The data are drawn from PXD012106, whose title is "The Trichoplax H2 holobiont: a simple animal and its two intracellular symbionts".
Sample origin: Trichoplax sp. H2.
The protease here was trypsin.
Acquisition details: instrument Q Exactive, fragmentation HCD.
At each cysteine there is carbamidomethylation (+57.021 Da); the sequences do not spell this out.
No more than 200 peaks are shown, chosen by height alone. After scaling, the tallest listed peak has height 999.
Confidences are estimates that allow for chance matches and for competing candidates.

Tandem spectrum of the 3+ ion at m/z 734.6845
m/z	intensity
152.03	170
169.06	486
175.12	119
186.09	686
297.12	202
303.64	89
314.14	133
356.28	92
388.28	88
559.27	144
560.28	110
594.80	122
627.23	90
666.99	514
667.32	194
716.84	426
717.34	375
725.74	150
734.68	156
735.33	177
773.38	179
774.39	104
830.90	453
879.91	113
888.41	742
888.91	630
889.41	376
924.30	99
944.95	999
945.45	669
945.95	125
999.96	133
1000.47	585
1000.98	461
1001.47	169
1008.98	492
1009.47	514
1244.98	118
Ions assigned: y16^2 (944.95); y15^2 (888.41); b2 (186.09); y16^2+i (945.45); y15^2+i (888.91); y17-17^2 (1000.47); y17^2+i (1009.47); y17^2 (1008.98); b2-17 (169.06); y17-17^2+i (1000.98); y14^2 (830.90); y12^2 (716.84); y15^2+2i (889.41); y12^2+i (717.34); b3-17 (297.12); y13^2 (773.38); parent^3 (734.68); b3 (314.14); y17-18^2 (999.96); y16^2+2i (945.95); y10^2 (594.80); y1 (175.12)
Top candidate: GQQLDDIEDRAEQLNQSSR - 0.90
Mods: none
Molecular formula: C87H144N30O37
Mass error: +0.4 ppm
Backbone bonds with an ion: 8 of 18
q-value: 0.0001
Protein: V-SNARE coiled-coil homology domain-containing protein (TRIADDRAFT_51531, B3RJN7)
Stretches of unproven order: G1-Q2, E8-D9, R10-S18